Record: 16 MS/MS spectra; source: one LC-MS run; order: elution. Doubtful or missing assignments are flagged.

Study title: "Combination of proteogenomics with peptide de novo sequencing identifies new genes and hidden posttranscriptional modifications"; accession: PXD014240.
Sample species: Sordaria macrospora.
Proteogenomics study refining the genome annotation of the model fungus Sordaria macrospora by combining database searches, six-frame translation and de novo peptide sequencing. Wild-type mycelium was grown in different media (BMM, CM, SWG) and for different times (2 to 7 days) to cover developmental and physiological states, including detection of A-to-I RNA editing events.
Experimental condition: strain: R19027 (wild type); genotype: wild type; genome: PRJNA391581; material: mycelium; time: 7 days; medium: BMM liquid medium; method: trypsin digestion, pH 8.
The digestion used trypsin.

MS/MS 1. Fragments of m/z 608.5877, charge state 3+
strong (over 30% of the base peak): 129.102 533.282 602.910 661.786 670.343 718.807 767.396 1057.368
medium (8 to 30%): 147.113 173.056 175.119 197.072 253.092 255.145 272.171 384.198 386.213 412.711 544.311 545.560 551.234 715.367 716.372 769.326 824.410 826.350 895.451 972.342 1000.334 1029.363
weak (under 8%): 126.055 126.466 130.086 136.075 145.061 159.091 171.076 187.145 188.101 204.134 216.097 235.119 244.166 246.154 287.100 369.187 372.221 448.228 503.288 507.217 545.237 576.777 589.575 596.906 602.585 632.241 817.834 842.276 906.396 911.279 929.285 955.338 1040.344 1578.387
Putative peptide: DGGGEGGGGSQGPYDGPTMK
Reliability: 60%
Close rivals: none in contention
Explained peaks: 129.102 -> y1-H2O, 130.086 -> y1-NH3, 136.075 -> immonium Y, 145.061 -> a2, 147.113 -> y1, 173.056 -> b2, 287.100 -> b4, 533.282 -> y5, 602.585 -> precursor-H2O+++, 602.910 -> precursor-NH3+++, 769.326 -> y16++, 817.834 -> y18-NH3++, 826.350 -> y18++, 842.276 -> b11-NH3

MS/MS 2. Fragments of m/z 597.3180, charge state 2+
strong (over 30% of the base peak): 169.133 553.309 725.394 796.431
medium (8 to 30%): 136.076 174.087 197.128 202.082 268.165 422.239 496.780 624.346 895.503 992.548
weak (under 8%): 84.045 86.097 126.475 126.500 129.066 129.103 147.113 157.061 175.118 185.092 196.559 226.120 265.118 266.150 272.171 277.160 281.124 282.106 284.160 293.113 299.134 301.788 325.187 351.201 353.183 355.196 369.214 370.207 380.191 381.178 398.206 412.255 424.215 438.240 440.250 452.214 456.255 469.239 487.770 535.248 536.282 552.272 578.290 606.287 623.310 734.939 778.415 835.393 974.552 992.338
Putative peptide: NSPVATAPPSPR
Reliability: 99%
Close rivals: none in contention
Explained peaks: 169.133 -> int. PV-CO, 174.087 -> a2, 175.118 -> y1, 185.092 -> int. SP, 197.128 -> int. PV, 202.082 -> b2, 266.150 -> int. APP, 268.165 -> int. PVA, 272.171 -> y2, 281.124 -> b3-H2O, 282.106 -> b3-NH3, 284.160 -> int. SPV, 299.134 -> b3, 353.183 -> int. APPS, 355.196 -> int. SPVA, 369.214 -> int. PVAT, 370.207 -> a4, 380.191 -> b4-H2O, 381.178 -> b4-NH3, 398.206 -> b4, 438.240 -> y4-H2O, 440.250 -> int. PVATA, 452.214 -> b5-NH3, 456.255 -> y4, 469.239 -> b5, 487.770 -> y10-H2O++, 496.780 -> y10++, 536.282 -> y5-NH3, 552.272 -> b6-H2O, 553.309 -> y5, 623.310 -> b7-H2O, 624.346 -> y6, 725.394 -> y7, 778.415 -> y8-H2O, 796.431 -> y8, 895.503 -> y9, 992.548 -> y10

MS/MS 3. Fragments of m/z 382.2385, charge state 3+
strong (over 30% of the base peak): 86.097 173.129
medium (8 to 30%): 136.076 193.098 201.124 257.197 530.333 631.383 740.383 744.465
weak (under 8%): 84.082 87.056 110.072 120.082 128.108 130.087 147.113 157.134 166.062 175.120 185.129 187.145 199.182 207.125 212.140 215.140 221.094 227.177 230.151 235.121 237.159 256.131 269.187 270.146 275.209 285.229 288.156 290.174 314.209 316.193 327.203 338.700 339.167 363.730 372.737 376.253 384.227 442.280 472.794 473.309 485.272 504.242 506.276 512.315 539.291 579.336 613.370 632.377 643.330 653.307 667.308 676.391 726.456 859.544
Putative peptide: SLSLKIREAK
Reliability: 75%
Close rivals: none in contention
Explained peaks: 84.082 -> immonium K-NH3, 86.097 -> immonium L/I, 130.087 -> y1-NH3, 147.113 -> y1, 173.129 -> a2, 201.124 -> b2, 270.146 -> b3-H2O, 288.156 -> b3, 314.209 -> int. LSL, 363.730 -> y6-H2O++, 372.737 -> y6++, 472.794 -> y8++, 512.315 -> b5-NH3, 726.456 -> y6-H2O, 744.465 -> y6

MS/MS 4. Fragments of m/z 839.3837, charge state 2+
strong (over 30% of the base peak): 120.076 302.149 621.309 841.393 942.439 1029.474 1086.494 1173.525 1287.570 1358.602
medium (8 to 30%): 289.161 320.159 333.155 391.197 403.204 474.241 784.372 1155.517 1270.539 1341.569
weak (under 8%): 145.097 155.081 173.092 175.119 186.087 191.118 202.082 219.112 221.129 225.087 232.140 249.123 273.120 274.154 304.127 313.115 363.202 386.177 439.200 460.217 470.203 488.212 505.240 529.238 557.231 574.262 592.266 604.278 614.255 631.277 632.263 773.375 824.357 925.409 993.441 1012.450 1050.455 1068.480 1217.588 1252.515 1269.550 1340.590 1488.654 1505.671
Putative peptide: ATFANSGSTGYFANGGR
Reliability: 99%
Close rivals: none in contention
Explained peaks: 145.097 -> a2, 155.081 -> b2-H2O, 173.092 -> b2, 175.119 -> y1, 186.087 -> int. AN, 191.118 -> int. FA-CO, 202.082 -> int. NS, 219.112 -> int. FA, 221.129 -> int. TF-CO, 232.140 -> y2, 249.123 -> int. TF, 273.120 -> int. ANS, 289.161 -> y3, 302.149 -> b3-H2O, 320.159 -> b3, 333.155 -> int. FAN, 363.202 -> a4, 386.177 -> y4-NH3, 391.197 -> b4, 403.204 -> y4, 439.200 -> int. GYFA, 474.241 -> y5, 488.212 -> b5-NH3, 505.240 -> b5, 574.262 -> b6-H2O, 592.266 -> b6, 604.278 -> y6-NH3, 621.309 -> y6, 631.277 -> b7-H2O, 632.263 -> b7-NH3, 784.372 -> y7, 841.393 -> y8, 925.409 -> y9-NH3, 942.439 -> y9, 1012.450 -> y10-NH3, 1029.474 -> y10, 1068.480 -> y11-H2O, 1086.494 -> y11, 1155.517 -> y12-H2O, 1173.525 -> y12, 1269.550 -> y13-H2O, 1270.539 -> y13-NH3, 1287.570 -> y13, 1340.590 -> y14-H2O, 1341.569 -> y14-NH3, 1358.602 -> y14, 1488.654 -> y15-NH3, 1505.671 -> y15

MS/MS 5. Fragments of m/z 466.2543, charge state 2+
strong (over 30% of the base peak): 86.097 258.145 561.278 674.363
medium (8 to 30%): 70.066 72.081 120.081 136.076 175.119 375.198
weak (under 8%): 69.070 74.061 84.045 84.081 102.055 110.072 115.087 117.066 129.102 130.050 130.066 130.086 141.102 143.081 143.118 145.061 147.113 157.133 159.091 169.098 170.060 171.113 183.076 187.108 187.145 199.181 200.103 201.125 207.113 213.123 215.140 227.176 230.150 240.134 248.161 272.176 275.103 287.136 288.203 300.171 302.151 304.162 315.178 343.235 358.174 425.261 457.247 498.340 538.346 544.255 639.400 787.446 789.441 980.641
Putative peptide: SGLLWAER
Reliability: 99%
Close rivals: none in contention
Explained peaks: 84.045 -> immonium E-H2O, 86.097 -> immonium L/I, 102.055 -> immonium E, 117.066 -> a2, 143.118 -> int. GL-CO, 145.061 -> b2, 159.091 -> immonium W, 171.113 -> int. GL, 175.119 -> y1, 199.181 -> int. LL-CO, 227.176 -> int. LL, 230.150 -> a3, 240.134 -> b3-H2O, 258.145 -> b3, 272.176 -> int. LW-CO, 287.136 -> y2-NH3, 300.171 -> int. LW, 304.162 -> y2, 358.174 -> y3-NH3, 375.198 -> y3, 457.247 -> precursor-H2O++, 544.255 -> y4-NH3, 561.278 -> y4, 674.363 -> y5, 787.446 -> y6

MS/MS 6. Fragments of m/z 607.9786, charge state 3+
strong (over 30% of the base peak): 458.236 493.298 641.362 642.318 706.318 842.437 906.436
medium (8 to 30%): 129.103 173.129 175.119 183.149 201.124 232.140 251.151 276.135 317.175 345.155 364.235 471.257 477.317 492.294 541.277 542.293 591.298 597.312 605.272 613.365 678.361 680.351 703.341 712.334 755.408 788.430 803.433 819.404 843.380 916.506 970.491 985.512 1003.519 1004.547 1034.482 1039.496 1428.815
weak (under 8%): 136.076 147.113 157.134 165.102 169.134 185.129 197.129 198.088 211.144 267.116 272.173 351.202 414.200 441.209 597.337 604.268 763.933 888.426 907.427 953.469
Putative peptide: KDGGIAVFQSITM(ox)PEGR
Reliability: 99%
Close rivals: none in contention
Explained peaks: 157.134 -> int. IA-CO, 173.129 -> int. SI-CO, 175.119 -> y1, 185.129 -> int. IA, 201.124 -> int. SI, 232.140 -> y2, 276.135 -> int. FQ, 441.209 -> y4-NH3, 458.236 -> y4, 471.257 -> b5, 541.277 -> y5-CH4SO, 542.293 -> b6, 605.272 -> y5, 613.365 -> a7, 641.362 -> b7, 642.318 -> y6-CH4SO, 706.318 -> y6, 755.408 -> y7-CH4SO, 788.430 -> b8, 819.404 -> y7, 842.437 -> y8-CH4SO, 888.426 -> y8-H2O, 906.436 -> y8, 970.491 -> y9-CH4SO, 985.512 -> b10-H2O, 1003.519 -> b10

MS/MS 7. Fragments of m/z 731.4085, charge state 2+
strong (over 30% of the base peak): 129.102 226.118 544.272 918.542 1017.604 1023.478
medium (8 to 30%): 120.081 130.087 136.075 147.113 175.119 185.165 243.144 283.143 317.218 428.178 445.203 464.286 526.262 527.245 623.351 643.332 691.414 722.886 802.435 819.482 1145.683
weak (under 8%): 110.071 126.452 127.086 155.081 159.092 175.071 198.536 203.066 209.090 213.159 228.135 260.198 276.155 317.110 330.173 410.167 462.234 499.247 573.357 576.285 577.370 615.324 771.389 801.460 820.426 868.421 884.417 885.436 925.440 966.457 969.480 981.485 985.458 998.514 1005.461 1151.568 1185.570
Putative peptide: DSNKVVQNIFGLK
Reliability: 99%
Close rivals: none in contention
Explained peaks: 120.081 -> immonium F, 129.102 -> y1-H2O, 130.087 -> y1-NH3, 147.113 -> y1, 175.071 -> a2, 203.066 -> b2, 228.135 -> int. VQ, 243.144 -> int. NK, 260.198 -> y2, 317.110 -> b3, 317.218 -> y3, 428.178 -> b4-NH3, 445.203 -> b4, 464.286 -> y4, 526.262 -> b5-H2O, 527.245 -> b5-NH3, 544.272 -> b5, 573.357 -> y10++, 577.370 -> y5, 643.332 -> b6, 691.414 -> y6, 722.886 -> precursor-NH3++, 771.389 -> b7, 802.435 -> y7-NH3, 819.482 -> y7, 868.421 -> b8-NH3, 885.436 -> b8, 918.542 -> y8, 998.514 -> b9, 1017.604 -> y9

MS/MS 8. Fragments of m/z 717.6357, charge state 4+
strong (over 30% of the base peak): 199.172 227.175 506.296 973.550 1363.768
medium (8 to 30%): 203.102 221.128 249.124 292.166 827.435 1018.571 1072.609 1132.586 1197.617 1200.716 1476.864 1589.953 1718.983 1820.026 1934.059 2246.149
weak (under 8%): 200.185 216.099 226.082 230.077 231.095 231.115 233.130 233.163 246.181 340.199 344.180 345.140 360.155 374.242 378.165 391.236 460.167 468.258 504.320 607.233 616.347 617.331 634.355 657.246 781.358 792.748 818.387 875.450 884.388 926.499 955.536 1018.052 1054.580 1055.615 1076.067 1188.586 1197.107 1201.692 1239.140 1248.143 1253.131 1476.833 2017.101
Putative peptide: LIFTENDTNTELLYKVPNKQPYVK
Reliability: 99%
Close rivals: none in contention
Explained peaks: 203.102 -> int. TE-CO, 216.099 -> int. TN, 221.128 -> int. FT-CO, 227.175 -> b2, 230.077 -> int. ND, 231.095 -> int. TE, 246.181 -> y2, 249.124 -> int. FT, 292.166 -> int. YK, 340.199 -> int. PNK, 344.180 -> int. TEL, 345.140 -> int. TEN, 360.155 -> int. FTE-H2O, 374.242 -> b3, 378.165 -> int. FTE, 391.236 -> y3-H2O, 460.167 -> int. TEND, 468.258 -> int. PNKQ, 504.320 -> int. LYKV, 506.296 -> y4, 617.331 -> y5-NH3, 634.355 -> y5, 973.550 -> y8, 1018.052 -> y17++, 1072.609 -> y9, 1132.586 -> y19++, 1188.586 -> y20-NH3++, 1197.107 -> y20++, 1200.716 -> y10, 1239.140 -> y21-NH3++, 1363.768 -> y11, 1476.864 -> y12, 1589.953 -> y13, 1718.983 -> y14, 1820.026 -> y15, 1934.059 -> y16, 2017.101 -> y17-H2O, 2246.149 -> y19-H2O

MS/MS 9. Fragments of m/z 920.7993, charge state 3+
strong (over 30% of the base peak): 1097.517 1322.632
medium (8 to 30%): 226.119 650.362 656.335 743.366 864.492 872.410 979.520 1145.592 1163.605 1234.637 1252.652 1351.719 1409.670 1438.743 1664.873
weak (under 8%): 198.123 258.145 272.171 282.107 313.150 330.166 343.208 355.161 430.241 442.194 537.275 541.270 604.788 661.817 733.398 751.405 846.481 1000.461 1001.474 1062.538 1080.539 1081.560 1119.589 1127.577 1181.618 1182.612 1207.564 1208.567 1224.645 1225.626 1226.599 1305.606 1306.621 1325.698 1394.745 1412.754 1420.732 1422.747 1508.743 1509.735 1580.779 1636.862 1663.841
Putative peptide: (pyro)-QRAPTITIDTTAVSPQPQESPESAPR
Reliability: 99%
Close rivals: none in contention
Explained peaks: 198.123 -> int. PQ-CO, 226.119 -> int. PQ, 258.145 -> int. AVS, 272.171 -> y2, 313.150 -> int. SPQ, 330.166 -> int. TID, 343.208 -> y3, 355.161 -> int. PQE, 430.241 -> y4, 442.194 -> int. PQES, 537.275 -> b5, 541.270 -> y5-H2O, 604.788 -> y11-NH3++, 650.362 -> b6, 656.335 -> y6, 661.817 -> y12++, 733.398 -> b7-H2O, 743.366 -> y7, 751.405 -> b7, 846.481 -> b8-H2O, 864.492 -> b8, 872.410 -> y8, 979.520 -> b9, 1000.461 -> y9, 1097.517 -> y10, 1163.605 -> b11-H2O, 1181.618 -> b11, 1207.564 -> y11-H2O, 1208.567 -> y11-NH3, 1234.637 -> b12-H2O, 1252.652 -> b12, 1305.606 -> y12-NH3, 1306.621 -> y12-NH3 isotope, 1322.632 -> y12, 1351.719 -> b13, 1409.670 -> y13, 1420.732 -> b14-H2O, 1438.743 -> b14, 1508.743 -> y14, 1509.735 -> y14 isotope, 1663.841 -> b16

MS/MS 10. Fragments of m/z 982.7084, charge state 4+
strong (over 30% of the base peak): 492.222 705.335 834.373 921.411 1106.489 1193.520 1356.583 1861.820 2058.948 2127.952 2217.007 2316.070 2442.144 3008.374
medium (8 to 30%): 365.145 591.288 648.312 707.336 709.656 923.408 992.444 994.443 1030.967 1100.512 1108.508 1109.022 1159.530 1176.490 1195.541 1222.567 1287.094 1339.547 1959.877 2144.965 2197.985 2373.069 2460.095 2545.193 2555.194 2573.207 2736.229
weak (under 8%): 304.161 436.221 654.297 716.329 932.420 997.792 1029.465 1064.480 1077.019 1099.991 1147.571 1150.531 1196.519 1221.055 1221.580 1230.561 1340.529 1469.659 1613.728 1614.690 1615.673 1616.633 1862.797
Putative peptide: YSNVSFM(ox)GAQRPHGTPDPVSAVGSLYSNASEGGVGMER
Reliability: 90%
Close rivals: none in contention
Explained peaks: 304.161 -> y2, 365.145 -> b3, 492.222 -> y4, 591.288 -> y5, 648.312 -> y6, 705.335 -> y7, 834.373 -> y8, 921.411 -> y9, 992.444 -> y10, 1029.465 -> b19++, 1064.480 -> b20-NH3++, 1099.991 -> b21-NH3++, 1106.489 -> y11, 1108.508 -> b21++, 1176.490 -> y12-NH3, 1193.520 -> y12, 1221.055 -> b24-H2O++, 1339.547 -> y13-NH3, 1356.583 -> y13, 1469.659 -> y14, 1613.728 -> y16, 1861.820 -> b17, 2127.952 -> b20-NH3, 2144.965 -> b20, 2197.985 -> b21-H2O, 2555.194 -> b25-NH3

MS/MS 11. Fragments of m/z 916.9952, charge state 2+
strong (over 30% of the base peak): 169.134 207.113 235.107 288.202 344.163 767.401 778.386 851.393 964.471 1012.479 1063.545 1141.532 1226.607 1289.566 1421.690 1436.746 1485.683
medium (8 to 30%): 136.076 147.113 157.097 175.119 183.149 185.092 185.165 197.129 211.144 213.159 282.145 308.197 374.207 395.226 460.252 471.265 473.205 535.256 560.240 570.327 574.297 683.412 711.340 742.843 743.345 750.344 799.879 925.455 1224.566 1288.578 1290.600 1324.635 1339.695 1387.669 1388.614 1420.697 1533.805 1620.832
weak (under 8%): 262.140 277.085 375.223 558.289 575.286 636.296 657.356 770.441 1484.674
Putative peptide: LVSPPLYVLTNTC(cam)LDK
Reliability: 99%
Close rivals: none in contention
Explained peaks: 136.076 -> immonium Y, 147.113 -> y1, 185.165 -> a2, 213.159 -> b2, 262.140 -> y2, 282.145 -> int. SPP, 308.197 -> int. PPL, 374.207 -> int. PLY, 375.223 -> y3, 395.226 -> int. SPPL, 535.256 -> y4, 570.327 -> int. PPLYV, 636.296 -> y5, 683.412 -> int. PPLYVL, 750.344 -> y6, 767.401 -> y13++, 770.441 -> b7, 851.393 -> y7, 964.471 -> y8, 1063.545 -> y9, 1226.607 -> y10, 1339.695 -> y11, 1436.746 -> y12, 1533.805 -> y13, 1620.832 -> y14
Probably mixed in: AYLPVM(ox)ESFGFNGDLR, 2+, precursor 916.44. Ions: 175.119 -> y1, 235.107 -> b2, 288.202 -> y2, 460.252 -> y4, 574.297 -> y5, 778.386 -> y7, 925.455 -> y8, 1012.479 -> y9, 1141.532 -> y10, 1484.674 -> y13

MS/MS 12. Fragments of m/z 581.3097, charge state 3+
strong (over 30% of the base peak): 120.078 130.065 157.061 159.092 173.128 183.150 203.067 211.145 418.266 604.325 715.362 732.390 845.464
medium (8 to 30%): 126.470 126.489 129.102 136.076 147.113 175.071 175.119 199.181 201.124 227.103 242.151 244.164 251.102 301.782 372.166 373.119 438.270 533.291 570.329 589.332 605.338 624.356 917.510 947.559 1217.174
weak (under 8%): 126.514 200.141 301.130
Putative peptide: SDPLINWAIQADGTIK
Reliability: 90%
Close rivals: none in contention
Explained peaks: 129.102 -> y1-H2O, 147.113 -> y1, 159.092 -> immonium W, 175.071 -> a2, 183.150 -> int. PL-CO, 201.124 -> y4-NH3++, 203.067 -> b2, 211.145 -> int. PL, 242.151 -> int. IQ, 301.130 -> int. NW, 372.166 -> int. NWA, 418.266 -> y4, 438.270 -> int. PLIN, 533.291 -> y5, 604.325 -> y6, 715.362 -> y7-NH3, 732.390 -> y7, 845.464 -> y8

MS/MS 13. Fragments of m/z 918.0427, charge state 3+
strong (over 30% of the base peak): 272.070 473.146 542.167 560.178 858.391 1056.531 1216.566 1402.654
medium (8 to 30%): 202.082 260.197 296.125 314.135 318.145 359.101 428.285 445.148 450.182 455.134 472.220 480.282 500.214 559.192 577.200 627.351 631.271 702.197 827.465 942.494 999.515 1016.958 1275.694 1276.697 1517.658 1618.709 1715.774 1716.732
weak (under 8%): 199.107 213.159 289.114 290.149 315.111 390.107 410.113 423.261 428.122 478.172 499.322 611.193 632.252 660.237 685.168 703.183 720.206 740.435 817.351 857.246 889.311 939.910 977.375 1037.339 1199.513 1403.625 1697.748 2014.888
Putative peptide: (pyro)-QC(cam)SNSC(cam)PGYPTDWC(cam)GGDSLFGYLK
Reliability: 99%
Close rivals: none in contention
Explained peaks: 199.107 -> int. PT, 202.082 -> int. SN, 260.197 -> y2, 272.070 -> b2, 289.114 -> int. SNS, 296.125 -> int. PTD-H2O, 314.135 -> int. PTD, 315.111 -> int. C(cam)PG, 318.145 -> int. PGY, 359.101 -> b3, 390.107 -> int. C(cam)GGD, 423.261 -> y3, 445.148 -> a4, 455.134 -> b4-H2O, 473.146 -> b4, 478.172 -> int. C(cam)PGY, 480.282 -> y4, 500.214 -> int. PTDW, 542.167 -> b5-H2O, 560.178 -> b5, 627.351 -> y5, 631.271 -> int. PGYPTD, 702.197 -> b6-H2O, 703.183 -> b6-NH3, 720.206 -> b6, 740.435 -> y6, 827.465 -> y7, 858.391 -> y15++, 942.494 -> y8, 999.515 -> y9, 1016.958 -> y18++, 1037.339 -> b9, 1056.531 -> y10, 1216.566 -> y11, 1402.654 -> y12, 1618.709 -> y14, 1697.748 -> y15-H2O, 1715.774 -> y15, 2014.888 -> y18-H2O

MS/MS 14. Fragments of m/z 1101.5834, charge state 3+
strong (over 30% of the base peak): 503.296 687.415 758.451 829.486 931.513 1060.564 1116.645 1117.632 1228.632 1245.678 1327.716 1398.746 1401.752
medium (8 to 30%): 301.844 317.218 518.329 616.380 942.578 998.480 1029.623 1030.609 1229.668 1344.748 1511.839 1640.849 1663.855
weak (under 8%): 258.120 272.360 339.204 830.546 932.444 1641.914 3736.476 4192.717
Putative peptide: KIVESFGGIEPAVALEC(cam)TGVESSIAAAIWAVK
Reliability: 99%
Close rivals: none in contention
Explained peaks: 317.218 -> y3, 503.296 -> y4, 616.380 -> y5, 687.415 -> y6, 758.451 -> y7, 829.486 -> y8, 931.513 -> b9, 942.578 -> y9, 1060.564 -> b10, 1116.645 -> y11, 1228.632 -> b24-H2O++, 1245.678 -> y12, 1327.716 -> b13, 1344.748 -> y13, 1398.746 -> b14, 1401.752 -> y14, 1511.839 -> b15

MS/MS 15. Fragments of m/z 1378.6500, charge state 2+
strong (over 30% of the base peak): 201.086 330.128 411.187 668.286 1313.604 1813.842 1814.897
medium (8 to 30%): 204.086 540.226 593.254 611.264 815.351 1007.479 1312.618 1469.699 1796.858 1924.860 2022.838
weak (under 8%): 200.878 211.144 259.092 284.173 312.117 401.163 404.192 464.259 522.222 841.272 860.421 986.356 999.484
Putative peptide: (pyro)-QVAEEAGFQPTFGVGTFFTNDFVHK
Reliability: 90%
Close rivals: none in contention
Explained peaks: 284.173 -> y2, 312.117 -> int. AEE-H2O, 330.128 -> int. AEE, 401.163 -> int. AEEA, 404.192 -> int. AGFQ, 411.187 -> b4, 522.222 -> b5-H2O, 540.226 -> b5, 593.254 -> b6-H2O, 611.264 -> b6, 668.286 -> b7, 815.351 -> b8, 860.421 -> y7, 1007.479 -> y8, 1312.618 -> y11, 1796.858 -> y16-NH3

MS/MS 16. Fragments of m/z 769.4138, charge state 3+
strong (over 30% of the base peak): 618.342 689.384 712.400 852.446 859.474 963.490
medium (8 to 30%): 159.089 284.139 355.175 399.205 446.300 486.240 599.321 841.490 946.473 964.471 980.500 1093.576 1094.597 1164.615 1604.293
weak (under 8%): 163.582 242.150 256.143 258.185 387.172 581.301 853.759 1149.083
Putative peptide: SPAMVLLFPWAIQYAGDSLVK
Reliability: 99%
Close rivals: none in contention
Explained peaks: 159.089 -> immonium W, 242.150 -> int. IQ, 256.143 -> int. PW-CO, 284.139 -> int. PW, 355.175 -> int. PWA, 387.172 -> b4, 399.205 -> int. PAMV, 446.300 -> y4, 486.240 -> b5, 581.301 -> b6-H2O, 599.321 -> b6, 618.342 -> y6, 689.384 -> y7, 712.400 -> b7, 852.446 -> y8, 859.474 -> b8, 963.490 -> y9-NH3, 980.500 -> y9, 1093.576 -> y10, 1164.615 -> y11